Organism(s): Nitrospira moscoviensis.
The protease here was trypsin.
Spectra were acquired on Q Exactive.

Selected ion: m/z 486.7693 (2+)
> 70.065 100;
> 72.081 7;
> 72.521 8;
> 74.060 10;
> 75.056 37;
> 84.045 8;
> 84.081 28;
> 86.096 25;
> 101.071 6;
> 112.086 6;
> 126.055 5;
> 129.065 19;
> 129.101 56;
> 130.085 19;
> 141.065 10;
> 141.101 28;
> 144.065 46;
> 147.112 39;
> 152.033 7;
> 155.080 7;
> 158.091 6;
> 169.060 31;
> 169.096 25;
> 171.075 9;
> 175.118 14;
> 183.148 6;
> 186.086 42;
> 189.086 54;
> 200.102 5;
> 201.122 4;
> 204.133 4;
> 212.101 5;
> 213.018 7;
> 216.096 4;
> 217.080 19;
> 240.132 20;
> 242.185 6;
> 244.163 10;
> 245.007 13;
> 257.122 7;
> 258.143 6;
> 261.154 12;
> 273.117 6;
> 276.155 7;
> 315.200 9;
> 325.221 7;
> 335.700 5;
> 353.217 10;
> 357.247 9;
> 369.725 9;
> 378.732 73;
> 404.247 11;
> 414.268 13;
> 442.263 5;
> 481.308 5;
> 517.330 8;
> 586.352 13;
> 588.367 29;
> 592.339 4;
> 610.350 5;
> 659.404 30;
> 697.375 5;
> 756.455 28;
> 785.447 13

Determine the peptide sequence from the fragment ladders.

The precursor at m/z 486.7693, charge 2+, has a neutral mass of 971.524 Da.

y ladder as read from the C-terminus, with water plus a proton (19.018) as the base:
y1 147.112: +128.094 = K
y2 276.155: +129.043 = E
y3 404.247: +128.092 = K
y4 517.330: +113.083 = L/I
y5 588.367: +71.037 = A
y6 659.404: +71.037 = A
y7 756.455: +97.051 = P
Delta mass, final y ion to intact peptide (MH+): 216.08 = a gap that may be C + L/I, or D + T, or E + S (this step gives no order)

Combined: {216.08}PAALKEK. These steps give only the mass of each gap. Mass does not tell L from I, so L stands for either.

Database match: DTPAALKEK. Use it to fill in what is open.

216.08 = DT (calculated 216.075)
Its calculated mass is 971.529 Da, and the precursor gives 971.524.

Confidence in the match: 0.99
Annotated peaks: imm(P) at 70.065; imm(T) at 74.060; imm(E-H2O) at 84.045; imm(K-NH3) at 84.081; imm(L/I) at 86.096; y1-H2O at 129.101; y1-NH3 at 130.085; PA-CO internal at 141.101; y1 at 147.112; PA internal at 169.096; a2 at 189.086; b2 at 217.080; PAA internal at 240.132; LK internal at 242.185; y2-H2O at 258.143; y2 at 276.155; PAAL internal at 353.217; y7-H2O++ at 369.725; y7++ at 378.732; y3 at 404.247; ALKE internal at 442.263; PAALK internal at 481.308; y4 at 517.330; y5 at 588.367; PAALKE internal at 610.350; y6 at 659.404; y7 at 756.455
Probably mixed in: GQAQTAGPIK (2+, m/z 485.77): b2 at 186.086; b3 at 257.122; y3 at 357.247; y4 at 414.268; y6 at 586.352; y8 at 785.447